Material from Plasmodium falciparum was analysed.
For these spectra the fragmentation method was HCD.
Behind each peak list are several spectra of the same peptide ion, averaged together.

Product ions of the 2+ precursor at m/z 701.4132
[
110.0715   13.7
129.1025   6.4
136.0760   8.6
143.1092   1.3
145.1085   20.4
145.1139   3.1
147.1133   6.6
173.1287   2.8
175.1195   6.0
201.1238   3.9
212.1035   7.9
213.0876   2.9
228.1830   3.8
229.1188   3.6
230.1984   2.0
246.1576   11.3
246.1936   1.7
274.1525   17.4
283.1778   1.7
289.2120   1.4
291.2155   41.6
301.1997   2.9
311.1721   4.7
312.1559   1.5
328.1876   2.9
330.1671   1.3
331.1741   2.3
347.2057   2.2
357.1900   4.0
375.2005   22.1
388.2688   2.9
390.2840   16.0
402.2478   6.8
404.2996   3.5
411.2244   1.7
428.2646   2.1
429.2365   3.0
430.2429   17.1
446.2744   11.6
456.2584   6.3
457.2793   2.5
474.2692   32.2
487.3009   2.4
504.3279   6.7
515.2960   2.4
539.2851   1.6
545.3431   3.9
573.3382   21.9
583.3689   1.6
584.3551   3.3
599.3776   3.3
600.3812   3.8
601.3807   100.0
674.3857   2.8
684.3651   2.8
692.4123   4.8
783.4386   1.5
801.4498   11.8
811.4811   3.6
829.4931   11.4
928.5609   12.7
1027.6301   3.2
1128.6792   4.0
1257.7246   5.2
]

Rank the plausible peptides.
[+144.1021]-ETVVEVPNVK[+144.1021] (99%)

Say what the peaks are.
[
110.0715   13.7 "unknown"
129.1025   6.4 "unknown"
136.0760   8.6 "unknown"
143.1092   1.3 "unknown"
145.1085   20.4 "tag ion"
145.1139   3.1 "unknown"
147.1133   6.6 "unknown"
173.1287   2.8 "int TV-CO"
175.1195   6.0 "unknown"
201.1238   3.9 "int TV"
212.1035   7.9 "int PN"
213.0876   2.9 "unknown"
228.1830   3.8 "unknown"
229.1188   3.6 "int VE"
230.1984   2.0 "unknown"
246.1576   11.3 "a1"
246.1936   1.7 "unknown"
274.1525   17.4 "b1"
283.1778   1.7 "unknown"
289.2120   1.4 "unknown"
291.2155   41.6 "y1"
301.1997   2.9 "unknown"
311.1721   4.7 "int VPN"
312.1559   1.5 "unknown"
328.1876   2.9 "int VVE"
330.1671   1.3 "unknown"
331.1741   2.3 "unknown"
347.2057   2.2 "a2"
357.1900   4.0 "b2-H2O"
375.2005   22.1 "b2"
388.2688   2.9 "unknown"
390.2840   16.0 "y2"
402.2478   6.8 "unknown"
404.2996   3.5 "unknown"
411.2244   1.7 "unknown"
428.2646   2.1 "unknown"
429.2365   3.0 "int TVVE"
430.2429   17.1 "unknown"
446.2744   11.6 "a3"
456.2584   6.3 "b3-H2O"
457.2793   2.5 "unknown"
474.2692   32.2 "b3"
487.3009   2.4 "y3-NH3"
504.3279   6.7 "y3"
515.2960   2.4 "unknown"
539.2851   1.6 "unknown"
545.3431   3.9 "a4"
573.3382   21.9 "b4"
583.3689   1.6 "y4-H2O"
584.3551   3.3 "y4-NH3"
599.3776   3.3 "unknown"
600.3812   3.8 "unknown"
601.3807   100.0 "y4"
674.3857   2.8 "unknown"
684.3651   2.8 "b5-H2O"
692.4123   4.8 "p-H2O++"
783.4386   1.5 "b6-H2O"
801.4498   11.8 "b6"
811.4811   3.6 "y6-H2O"
829.4931   11.4 "y6"
928.5609   12.7 "y7"
1027.6301   3.2 "y8"
1128.6792   4.0 "y9"
1257.7246   5.2 "unknown"
]

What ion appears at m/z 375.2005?
You are looking at b2 at m/z 375.2005, which corresponds to the first 2 residues (ET), charge 1+.

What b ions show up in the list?
b1, b2, b3, b4 and b6.

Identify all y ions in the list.
y1, y2, y3, y4, y6, y7, y8 and y9.